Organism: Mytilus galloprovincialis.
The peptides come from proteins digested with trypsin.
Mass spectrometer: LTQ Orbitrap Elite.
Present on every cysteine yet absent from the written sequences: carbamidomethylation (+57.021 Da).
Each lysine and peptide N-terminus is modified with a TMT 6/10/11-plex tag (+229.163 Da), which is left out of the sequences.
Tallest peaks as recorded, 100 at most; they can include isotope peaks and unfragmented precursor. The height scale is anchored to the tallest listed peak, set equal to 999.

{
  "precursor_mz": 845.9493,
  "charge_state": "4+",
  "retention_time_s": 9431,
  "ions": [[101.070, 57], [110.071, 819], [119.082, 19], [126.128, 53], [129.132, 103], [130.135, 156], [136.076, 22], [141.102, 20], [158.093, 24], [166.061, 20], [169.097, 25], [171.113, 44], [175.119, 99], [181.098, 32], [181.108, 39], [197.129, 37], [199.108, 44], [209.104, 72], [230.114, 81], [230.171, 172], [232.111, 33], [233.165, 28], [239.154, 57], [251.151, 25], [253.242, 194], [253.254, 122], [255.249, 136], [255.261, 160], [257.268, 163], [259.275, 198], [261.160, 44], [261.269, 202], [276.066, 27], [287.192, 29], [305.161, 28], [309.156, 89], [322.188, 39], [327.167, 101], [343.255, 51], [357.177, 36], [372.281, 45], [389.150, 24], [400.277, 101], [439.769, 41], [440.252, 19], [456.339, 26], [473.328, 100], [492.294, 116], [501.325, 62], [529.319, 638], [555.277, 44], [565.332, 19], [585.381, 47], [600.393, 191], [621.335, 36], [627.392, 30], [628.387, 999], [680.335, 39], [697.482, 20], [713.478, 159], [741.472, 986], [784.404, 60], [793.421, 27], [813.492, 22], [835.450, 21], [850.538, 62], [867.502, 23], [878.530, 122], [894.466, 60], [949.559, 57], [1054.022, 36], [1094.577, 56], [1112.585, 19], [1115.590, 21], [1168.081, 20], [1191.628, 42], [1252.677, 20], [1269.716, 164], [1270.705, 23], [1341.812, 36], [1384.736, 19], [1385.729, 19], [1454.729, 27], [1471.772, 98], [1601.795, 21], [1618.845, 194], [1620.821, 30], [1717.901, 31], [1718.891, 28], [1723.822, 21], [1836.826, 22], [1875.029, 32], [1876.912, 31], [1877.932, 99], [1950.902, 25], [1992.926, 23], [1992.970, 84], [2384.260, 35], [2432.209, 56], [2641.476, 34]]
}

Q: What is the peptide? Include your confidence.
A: GIEVIHAPTQLDCVFSDQKYEGIFR [almost certain]

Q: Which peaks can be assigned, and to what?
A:
101.07 Imm-Q
110.07 Imm-H
126.13 tag reporter
129.13 tag reporter
130.14 tag reporter
136.08 Imm-Y
141.10 internal-AP-CO
158.09 y(1)-NH3
169.10 internal-AP
171.11 internal-GI
175.12 y(1)
181.10 internal-PT-H2O
181.11 internal-HA-CO
199.11 internal-PT
209.10 internal-HA
230.11 internal-TQ
230.17 intact tag
233.17 internal-IF-CO
251.15 internal-IH
261.16 internal-IF
276.07 internal-DC
287.19 b(1)
305.16 y(2)-NH3
309.16 internal-PTQ-H2O
322.19 y(2)
327.17 internal-PTQ
357.18 internal-QLD
372.28 a(2)
389.15 internal-LDC
400.28 b(2)
439.77 b(6)²⁺
440.25 internal-PTQL
492.29 y(4)
501.33 a(3)
529.32 b(3)
555.28 internal-PTQLD
565.33 b(9)-H2O²⁺
600.39 a(4)
621.34 y(5)
628.39 b(4)
713.48 a(5)
741.47 b(5)
784.40 y(6)
850.54 a(6)
878.53 b(6)
949.56 b(7)
1168.08 y(17)²⁺
1269.72 y(8)
1384.74 y(9)
1385.73 y(9) M+1
1471.77 y(10)
1618.85 y(11)
1717.90 y(12)
1718.89 y(12) M+1
1877.93 y(13)
1992.97 y(14)
2432.21 y(18)